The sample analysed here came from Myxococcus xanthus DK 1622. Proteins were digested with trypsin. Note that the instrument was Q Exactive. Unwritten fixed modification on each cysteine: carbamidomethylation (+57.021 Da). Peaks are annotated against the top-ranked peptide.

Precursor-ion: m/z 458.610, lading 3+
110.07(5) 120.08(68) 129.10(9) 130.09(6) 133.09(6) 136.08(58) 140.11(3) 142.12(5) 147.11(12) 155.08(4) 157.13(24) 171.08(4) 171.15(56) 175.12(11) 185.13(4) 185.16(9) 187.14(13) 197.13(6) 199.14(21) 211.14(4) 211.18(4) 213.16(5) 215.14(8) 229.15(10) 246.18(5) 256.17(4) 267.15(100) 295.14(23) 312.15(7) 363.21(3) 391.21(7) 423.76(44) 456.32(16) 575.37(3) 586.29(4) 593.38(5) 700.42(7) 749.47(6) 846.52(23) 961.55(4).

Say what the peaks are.
y1 at 147.11, y2 at 246.18, y4 at 456.32, y5 at 593.38, y7 at 749.47, y8 at 846.52, y8^2 at 423.76, y9 at 961.55, b2 at 199.14, y1-H2O at 129.10, y1-NH3 at 130.09, y2-NH3 at 229.15, a2 at 171.15, PGVH internal at 391.21, immonium H at 110.07

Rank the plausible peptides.
* VVLTDPGVHPLVK: very high, 99%

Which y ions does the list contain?
y1, y2, y4, y5, y7, y8 and y9.